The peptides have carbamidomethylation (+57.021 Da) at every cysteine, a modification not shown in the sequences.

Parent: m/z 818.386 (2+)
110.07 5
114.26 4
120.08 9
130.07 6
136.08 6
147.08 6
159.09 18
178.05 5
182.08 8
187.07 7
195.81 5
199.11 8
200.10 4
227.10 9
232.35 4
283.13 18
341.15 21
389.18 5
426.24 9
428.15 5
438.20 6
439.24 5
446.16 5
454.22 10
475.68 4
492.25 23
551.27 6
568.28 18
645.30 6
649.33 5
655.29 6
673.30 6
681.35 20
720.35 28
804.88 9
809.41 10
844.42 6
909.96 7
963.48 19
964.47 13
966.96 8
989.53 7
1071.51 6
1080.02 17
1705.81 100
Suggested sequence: GDWSVGAPGGVQEITY - 90%
Mods: none
Chemical formula: C73H106N18O25
Monoisotopic mass: 1634.7577 Da
Bond coverage: 5 of 15
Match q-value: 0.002
From protein: Far upstream element-binding protein 3 (FUBP3, Q96I24)
Organism: Homo sapiens
Observed mass: 1634.757 Da
Termini: one end was not made by the enzyme
Order not shown by the fragments: G1-S4, V5-A7, P8-G9, G10-I14
Peak assignments: y1 = 182.08; y2 = 283.13; y7 = 809.41; y9 = 963.48; b4 = 446.16; b7 = 673.30; b4-H2O = 428.15; b7-H2O = 655.29; a7 = 645.30; imm Y = 136.08; imm W = 159.09

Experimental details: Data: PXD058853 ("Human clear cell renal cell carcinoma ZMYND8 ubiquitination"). The sample analysed here came from Homo sapiens. For digestion, trypsin was used. What were the spectra measured on? LTQ Orbitrap Elite. Peaks come from MaxQuant's processed lists, in which most multiply charged fragments are given as 1+.